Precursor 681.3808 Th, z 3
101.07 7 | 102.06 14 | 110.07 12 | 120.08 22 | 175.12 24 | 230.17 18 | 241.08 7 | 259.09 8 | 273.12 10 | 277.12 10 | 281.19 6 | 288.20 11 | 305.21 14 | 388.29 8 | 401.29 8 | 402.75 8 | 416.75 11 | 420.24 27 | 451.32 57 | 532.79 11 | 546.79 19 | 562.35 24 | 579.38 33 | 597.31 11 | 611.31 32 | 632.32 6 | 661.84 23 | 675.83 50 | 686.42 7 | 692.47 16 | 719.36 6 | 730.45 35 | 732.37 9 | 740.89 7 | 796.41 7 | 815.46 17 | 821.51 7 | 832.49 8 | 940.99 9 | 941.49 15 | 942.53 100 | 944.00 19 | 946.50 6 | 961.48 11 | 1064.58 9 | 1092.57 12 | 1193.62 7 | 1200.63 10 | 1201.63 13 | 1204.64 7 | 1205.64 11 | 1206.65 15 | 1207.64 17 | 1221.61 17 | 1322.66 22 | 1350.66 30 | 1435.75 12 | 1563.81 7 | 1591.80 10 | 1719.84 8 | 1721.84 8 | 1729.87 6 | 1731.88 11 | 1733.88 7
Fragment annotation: immonium Q = 101.07; immonium E = 102.06; int(EE-H2O) = 241.08; int(EE) = 259.09; intact tag = 305.21; b4²⁺ = 416.75; y1 = 451.32; b6²⁺ = 546.79; y2-NH3 = 562.35; y2 = 579.38; b7²⁺ = 611.31; y8-NH3²⁺ = 661.84; b8²⁺ = 675.83; b3-NH3 = 686.42; y3 = 692.47; b9²⁺ = 732.37; b10²⁺ = 796.41; b4-NH3 = 815.46; y4 = 821.51; b4 = 832.49; b5-NH3 = 946.50; a6 = 1064.58; b6 = 1092.57; a7 = 1193.62; b7 = 1221.61; y8-NH3 = 1322.66; b8 = 1350.66; y10-H2O = 1563.81; b10 = 1591.80
Best hit: (tmtpro)-RIEEMEEELQK(tmtpro)
Reliability: near certain
Next best: nothing close
Monoisotopic mass: 2041.1011 Da
Share of listed intensity explained: 48%
Taxon: Mus musculus
Measured neutral mass: 2041.121 Da

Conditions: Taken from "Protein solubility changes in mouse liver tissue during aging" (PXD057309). The sample was sourced from Mus musculus. The study examines how protein solubility changes in mouse liver with age, profiling soluble and insoluble (insolubilome) protein fractions. Liver tissue fractions from mice of different ages were TMT 18-plex labelled, pooled and fractionated, so each run holds all conditions. Sample conditions: run type: fraction series; material: liver; fraction: 22. Digestion: trypsin. Which instrument and fragmentation? Orbitrap Exploris 480 and HCD.